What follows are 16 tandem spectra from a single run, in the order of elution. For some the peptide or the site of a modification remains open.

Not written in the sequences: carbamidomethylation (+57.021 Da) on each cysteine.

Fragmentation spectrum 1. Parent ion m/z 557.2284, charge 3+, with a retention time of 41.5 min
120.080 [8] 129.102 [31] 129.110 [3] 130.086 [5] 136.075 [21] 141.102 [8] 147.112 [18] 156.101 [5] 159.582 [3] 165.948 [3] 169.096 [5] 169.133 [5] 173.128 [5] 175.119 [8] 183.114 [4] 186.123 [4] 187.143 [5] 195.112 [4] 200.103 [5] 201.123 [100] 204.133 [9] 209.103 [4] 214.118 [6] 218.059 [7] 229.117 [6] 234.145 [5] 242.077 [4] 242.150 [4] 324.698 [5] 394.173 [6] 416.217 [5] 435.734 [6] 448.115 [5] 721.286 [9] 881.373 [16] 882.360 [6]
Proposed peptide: no reliable match

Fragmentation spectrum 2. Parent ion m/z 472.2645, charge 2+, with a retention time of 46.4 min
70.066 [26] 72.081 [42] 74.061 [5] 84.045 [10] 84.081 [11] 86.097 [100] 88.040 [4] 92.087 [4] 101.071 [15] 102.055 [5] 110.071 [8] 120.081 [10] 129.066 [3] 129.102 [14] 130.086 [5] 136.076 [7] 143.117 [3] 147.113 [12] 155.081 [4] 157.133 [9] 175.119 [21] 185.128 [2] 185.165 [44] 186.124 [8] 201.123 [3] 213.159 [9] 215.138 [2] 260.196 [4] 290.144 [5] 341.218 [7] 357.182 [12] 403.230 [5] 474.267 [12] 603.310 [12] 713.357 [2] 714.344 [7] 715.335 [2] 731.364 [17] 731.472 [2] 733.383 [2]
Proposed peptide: LVQEALDR (prob. 0.95)
Interpreted peaks: immonium L/I (86.097), a(2) (185.165), immonium V (72.081), y(1) (175.119), y(6) (731.364), immonium Q (101.071), y(5) (603.310), y(6)-H2O++ (357.182), y(4) (474.267), immonium E-H2O (84.045), b(2) (213.159), int AL-CO (157.133), b(3) (341.218), y(6)-NH3 (714.344), y(3) (403.230), immonium E (102.055), y(2) (290.144), immonium D (88.040), int AL (185.128), y(6)-H2O (713.357)

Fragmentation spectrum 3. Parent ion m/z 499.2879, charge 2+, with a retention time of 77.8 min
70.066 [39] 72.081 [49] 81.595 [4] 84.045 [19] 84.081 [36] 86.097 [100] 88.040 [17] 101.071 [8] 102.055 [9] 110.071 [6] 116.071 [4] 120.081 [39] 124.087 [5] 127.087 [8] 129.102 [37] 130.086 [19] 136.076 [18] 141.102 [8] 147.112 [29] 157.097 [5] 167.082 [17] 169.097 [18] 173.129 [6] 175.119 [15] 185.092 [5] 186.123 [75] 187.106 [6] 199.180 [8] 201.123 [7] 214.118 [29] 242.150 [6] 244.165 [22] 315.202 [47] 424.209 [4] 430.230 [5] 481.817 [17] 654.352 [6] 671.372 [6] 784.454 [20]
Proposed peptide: NVLQLDPAK (prob. 0.85)
Interpreted peaks: immonium L/I (86.097), a(2) (186.123), immonium V (72.081), y(3) (315.202), immonium P (70.066), y(1)-H2O (129.102), immonium K-NH3 (84.081), y(1) (147.112), b(2) (214.118), y(7) (784.454), y(1)-NH3 (130.086), immonium Q-NH3 (84.045), int PA (169.097), immonium D (88.040), int PA-CO (141.102), immonium Q (101.071), y(2)-NH3 (201.123), int LQ (242.150), y(6) (671.372), y(4) (430.230)

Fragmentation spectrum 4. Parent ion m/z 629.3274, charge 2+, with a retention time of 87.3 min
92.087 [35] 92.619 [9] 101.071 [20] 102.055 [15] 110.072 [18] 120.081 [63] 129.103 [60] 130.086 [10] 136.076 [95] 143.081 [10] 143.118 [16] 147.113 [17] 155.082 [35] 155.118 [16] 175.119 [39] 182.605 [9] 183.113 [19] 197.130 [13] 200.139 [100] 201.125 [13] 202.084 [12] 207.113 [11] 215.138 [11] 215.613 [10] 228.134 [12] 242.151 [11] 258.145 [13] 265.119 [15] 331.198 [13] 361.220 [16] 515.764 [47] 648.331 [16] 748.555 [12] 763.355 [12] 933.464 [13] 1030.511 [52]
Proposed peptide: unidentified

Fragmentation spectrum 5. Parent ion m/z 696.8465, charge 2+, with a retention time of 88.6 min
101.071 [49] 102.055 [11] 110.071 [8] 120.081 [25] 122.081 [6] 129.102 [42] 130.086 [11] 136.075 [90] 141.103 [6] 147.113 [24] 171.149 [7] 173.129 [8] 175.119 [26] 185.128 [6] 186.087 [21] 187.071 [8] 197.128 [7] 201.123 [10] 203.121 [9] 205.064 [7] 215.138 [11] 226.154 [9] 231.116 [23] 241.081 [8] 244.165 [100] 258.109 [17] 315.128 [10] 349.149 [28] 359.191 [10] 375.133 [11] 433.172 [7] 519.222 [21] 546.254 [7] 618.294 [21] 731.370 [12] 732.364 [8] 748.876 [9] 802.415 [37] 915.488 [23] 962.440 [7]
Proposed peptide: not identified

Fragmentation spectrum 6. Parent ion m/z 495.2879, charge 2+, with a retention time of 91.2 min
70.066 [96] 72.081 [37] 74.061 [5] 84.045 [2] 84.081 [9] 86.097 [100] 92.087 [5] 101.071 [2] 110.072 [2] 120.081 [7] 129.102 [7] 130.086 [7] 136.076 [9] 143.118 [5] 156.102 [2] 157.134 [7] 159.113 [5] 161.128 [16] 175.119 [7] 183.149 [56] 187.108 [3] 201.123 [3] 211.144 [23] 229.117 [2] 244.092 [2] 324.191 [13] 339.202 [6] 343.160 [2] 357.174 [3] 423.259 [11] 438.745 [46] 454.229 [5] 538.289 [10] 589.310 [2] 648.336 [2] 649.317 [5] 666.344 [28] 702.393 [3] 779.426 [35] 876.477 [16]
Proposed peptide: LPLQDIYK (prob. 0.95)
Interpreted peaks: immonium L/I (86.097), immonium P (70.066), a(2) (183.149), y(7)++ (438.745), y(6) (779.426), y(5) (666.344), b(2) (211.144), y(7) (876.477), y(3) (423.259), y(4) (538.289), immonium K-NH3 (84.081), immonium Y (136.076), y(1)-NH3 (130.086), y(1)-H2O (129.102), int PLQ (339.202), int PLQD (454.229), y(5)-NH3 (649.317), int LQD (357.174), int DI-CO (201.123), int QD (244.092), immonium Q (101.071), immonium Q-NH3 (84.045), int DI (229.117), y(5)-H2O (648.336)

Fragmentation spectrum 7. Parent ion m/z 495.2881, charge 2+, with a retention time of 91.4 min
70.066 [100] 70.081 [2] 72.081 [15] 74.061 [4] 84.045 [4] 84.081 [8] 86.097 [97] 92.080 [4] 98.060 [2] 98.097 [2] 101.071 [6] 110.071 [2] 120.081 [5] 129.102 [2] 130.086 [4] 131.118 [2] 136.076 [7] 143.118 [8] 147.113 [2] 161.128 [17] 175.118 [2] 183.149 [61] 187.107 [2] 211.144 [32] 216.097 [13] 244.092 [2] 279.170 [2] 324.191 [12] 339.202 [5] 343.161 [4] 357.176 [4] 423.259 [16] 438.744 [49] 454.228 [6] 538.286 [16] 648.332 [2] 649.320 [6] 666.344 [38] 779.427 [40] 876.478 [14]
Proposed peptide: LPLQDIYK (prob. 0.95)
Interpreted peaks: immonium P (70.066), immonium L/I (86.097), a(2) (183.149), y(7)++ (438.744), y(6) (779.427), y(5) (666.344), b(2) (211.144), y(4) (538.286), y(3) (423.259), y(7) (876.478), int QD-CO (216.097), immonium K-NH3 (84.081), immonium Y (136.076), immonium Q (101.071), int PLQD (454.228), y(5)-NH3 (649.320), int PLQ (339.202), y(1)-NH3 (130.086), int LQD (357.176), immonium Q-NH3 (84.045), y(5)-H2O (648.332), y(1) (147.113), y(1)-H2O (129.102), int QD (244.092)

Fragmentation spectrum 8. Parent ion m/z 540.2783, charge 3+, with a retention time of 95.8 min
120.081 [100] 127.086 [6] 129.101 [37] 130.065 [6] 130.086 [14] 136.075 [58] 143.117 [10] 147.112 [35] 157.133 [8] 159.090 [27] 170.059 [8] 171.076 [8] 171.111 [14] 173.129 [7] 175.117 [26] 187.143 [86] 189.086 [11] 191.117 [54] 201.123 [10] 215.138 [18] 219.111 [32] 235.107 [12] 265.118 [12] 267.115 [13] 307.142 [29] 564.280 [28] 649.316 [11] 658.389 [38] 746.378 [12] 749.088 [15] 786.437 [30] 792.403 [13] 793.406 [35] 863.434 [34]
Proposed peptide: unknown

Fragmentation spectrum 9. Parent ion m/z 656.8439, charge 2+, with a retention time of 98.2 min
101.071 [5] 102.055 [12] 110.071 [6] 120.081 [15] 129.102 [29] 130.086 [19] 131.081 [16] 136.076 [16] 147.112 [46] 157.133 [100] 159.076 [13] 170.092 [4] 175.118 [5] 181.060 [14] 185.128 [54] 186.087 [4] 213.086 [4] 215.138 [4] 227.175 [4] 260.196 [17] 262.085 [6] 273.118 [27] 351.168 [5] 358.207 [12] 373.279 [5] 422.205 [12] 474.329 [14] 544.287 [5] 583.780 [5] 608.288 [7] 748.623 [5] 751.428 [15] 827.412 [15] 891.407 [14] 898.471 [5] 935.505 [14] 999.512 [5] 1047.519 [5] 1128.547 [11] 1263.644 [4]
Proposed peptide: ALETM(ox)NYTLIK (prob. 0.99)
Interpreted peaks: a(2) (157.133), b(2) (185.128), y(1) (147.112), y(1)-H2O (129.102), y(1)-NH3 (130.086), y(2) (260.196), immonium Y (136.076), y(6) (751.428), y(4) (474.329), immonium E (102.055), y(9) (1128.547), int M(ox)N (262.085), y(8) (999.512), y(7) (898.471), y(3) (373.279), int TL (215.138), int LI (227.175)

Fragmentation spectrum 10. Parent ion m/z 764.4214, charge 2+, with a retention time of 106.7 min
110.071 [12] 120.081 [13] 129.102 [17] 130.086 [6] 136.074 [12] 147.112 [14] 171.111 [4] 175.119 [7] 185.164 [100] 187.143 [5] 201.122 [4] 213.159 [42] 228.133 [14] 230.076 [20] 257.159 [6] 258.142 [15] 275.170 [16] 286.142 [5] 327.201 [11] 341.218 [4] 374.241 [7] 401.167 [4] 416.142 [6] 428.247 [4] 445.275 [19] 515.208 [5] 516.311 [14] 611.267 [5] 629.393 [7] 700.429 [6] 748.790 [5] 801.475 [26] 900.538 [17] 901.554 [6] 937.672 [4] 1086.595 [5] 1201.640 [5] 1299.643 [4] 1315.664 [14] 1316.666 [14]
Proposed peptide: VINDGEVTALAAVQK (prob. 0.99)
Interpreted peaks: a(2) (185.164), b(2) (213.159), y(8) (801.475), int ND (230.076), y(4) (445.275), y(9) (900.538), y(1)-H2O (129.102), y(2) (275.170), y(2)-NH3 (258.142), y(13) isotope (1316.666), int IN (228.133), y(1) (147.112), y(5) (516.311), y(13) (1315.664), b(3) (327.201), y(6) (629.393), y(3) (374.241), int NDGE (416.142), y(1)-NH3 (130.086), y(2)-H2O (257.159), y(7) (700.429), b(6)-NH3 (611.267), y(12) (1201.640), y(11) (1086.595), int DGEV (401.167), int VT (201.122), y(4)-NH3 (428.247), int AV (171.111)

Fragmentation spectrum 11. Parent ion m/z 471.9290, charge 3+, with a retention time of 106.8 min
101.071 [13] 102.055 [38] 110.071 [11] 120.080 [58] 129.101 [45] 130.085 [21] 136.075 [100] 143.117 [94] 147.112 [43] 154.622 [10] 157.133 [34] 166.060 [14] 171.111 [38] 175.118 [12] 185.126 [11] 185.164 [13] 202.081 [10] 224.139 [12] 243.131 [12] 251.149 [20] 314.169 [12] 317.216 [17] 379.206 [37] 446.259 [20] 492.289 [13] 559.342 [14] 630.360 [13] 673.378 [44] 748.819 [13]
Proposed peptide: IHQIEYALEAVK (prob. 0.99)
Interpreted peaks: immonium Y (136.075), y(1)-H2O (129.101), y(1) (147.112), immonium E (102.055), b(3) (379.206), y(1)-NH3 (130.085), y(4) (446.259), b(2) (251.149), y(3) (317.216), y(5) (559.342), immonium Q (101.071), b(4) (492.289), int ALE (314.169), immonium H (110.071)

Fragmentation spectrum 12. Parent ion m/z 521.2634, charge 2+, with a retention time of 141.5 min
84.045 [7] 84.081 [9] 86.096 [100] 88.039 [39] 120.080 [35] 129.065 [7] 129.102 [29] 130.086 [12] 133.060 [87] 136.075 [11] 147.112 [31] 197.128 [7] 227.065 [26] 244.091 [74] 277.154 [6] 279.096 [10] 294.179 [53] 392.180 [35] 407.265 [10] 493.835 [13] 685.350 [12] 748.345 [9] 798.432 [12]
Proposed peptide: DQIYDIFK (prob. 0.90)
Interpreted peaks: immonium L/I (86.096), b(2) (244.091), y(2) (294.179), a(1) (88.039), int IYD (392.180), immonium F (120.080), y(1) (147.112), y(1)-H2O (129.102), b(2)-NH3 (227.065), y(6) (798.432), y(1)-NH3 (130.086), y(5) (685.350), immonium Y (136.075), y(3) (407.265), int YD (279.096), immonium K-NH3 (84.081), b(6) (748.345), immonium Q-NH3 (84.045), y(2)-NH3 (277.154)

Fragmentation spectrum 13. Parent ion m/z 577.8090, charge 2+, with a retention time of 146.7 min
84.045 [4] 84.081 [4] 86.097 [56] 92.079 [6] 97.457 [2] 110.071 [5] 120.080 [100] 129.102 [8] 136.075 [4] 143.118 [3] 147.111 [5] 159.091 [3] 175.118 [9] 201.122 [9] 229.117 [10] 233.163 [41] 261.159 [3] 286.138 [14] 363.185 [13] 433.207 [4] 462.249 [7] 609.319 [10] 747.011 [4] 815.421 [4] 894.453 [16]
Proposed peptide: unidentified

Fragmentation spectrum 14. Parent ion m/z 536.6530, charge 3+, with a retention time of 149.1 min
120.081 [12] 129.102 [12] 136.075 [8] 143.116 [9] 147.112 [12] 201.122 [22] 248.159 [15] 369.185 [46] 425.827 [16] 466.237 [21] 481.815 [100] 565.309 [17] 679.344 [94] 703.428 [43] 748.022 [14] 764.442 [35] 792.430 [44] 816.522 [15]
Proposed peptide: not identified

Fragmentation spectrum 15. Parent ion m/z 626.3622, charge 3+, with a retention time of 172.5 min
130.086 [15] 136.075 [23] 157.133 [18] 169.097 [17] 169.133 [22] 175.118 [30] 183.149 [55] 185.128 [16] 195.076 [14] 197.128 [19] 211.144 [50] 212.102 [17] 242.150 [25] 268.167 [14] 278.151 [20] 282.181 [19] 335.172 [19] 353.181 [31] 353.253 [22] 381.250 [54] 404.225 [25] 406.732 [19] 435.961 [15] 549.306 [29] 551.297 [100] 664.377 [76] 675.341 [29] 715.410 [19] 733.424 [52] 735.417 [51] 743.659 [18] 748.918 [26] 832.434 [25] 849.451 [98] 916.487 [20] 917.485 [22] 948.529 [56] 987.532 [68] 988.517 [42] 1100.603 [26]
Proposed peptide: APLVPPGTPVVNALFTQR (prob. 0.99)
Interpreted peaks: y(4) (551.297), y(7) (849.451), y(5) (664.377), y(8) (948.529), int PL-CO (183.149), b(4) (381.250), b(8) (733.424), y(6) (735.417), int PL (211.144), int PPGT (353.181), y(1) (175.118), int PPGTPV (549.306), y(14)++ (748.918), y(7)-NH3 (832.434), y(3) (404.225), a(4) (353.253), int VP-CO (169.133), b(8)-H2O (715.410), b(3) (282.181), int VP (197.128), int AL-CO (157.133), b(2) (169.097), int AL (185.128)

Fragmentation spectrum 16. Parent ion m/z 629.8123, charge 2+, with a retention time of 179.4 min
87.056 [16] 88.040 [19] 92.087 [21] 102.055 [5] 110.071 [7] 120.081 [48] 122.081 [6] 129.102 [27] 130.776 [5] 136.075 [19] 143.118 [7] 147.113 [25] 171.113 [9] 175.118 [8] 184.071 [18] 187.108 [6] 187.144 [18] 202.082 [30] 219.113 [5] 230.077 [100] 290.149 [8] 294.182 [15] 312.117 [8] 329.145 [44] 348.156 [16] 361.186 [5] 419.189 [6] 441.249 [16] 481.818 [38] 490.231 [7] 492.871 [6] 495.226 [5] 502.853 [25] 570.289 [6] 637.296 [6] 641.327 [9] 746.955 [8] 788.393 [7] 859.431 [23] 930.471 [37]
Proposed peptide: not identified

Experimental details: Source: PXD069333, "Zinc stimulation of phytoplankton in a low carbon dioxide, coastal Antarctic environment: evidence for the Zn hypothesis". The sample: organism: marine phytoplankton community (marine metagenome); material: seawater particulate biomass on GFF filter; setting: coastal Antarctic surface ocean, shipboard incubation. The proteins had been digested by trypsin. Instrument | Orbitrap Fusion.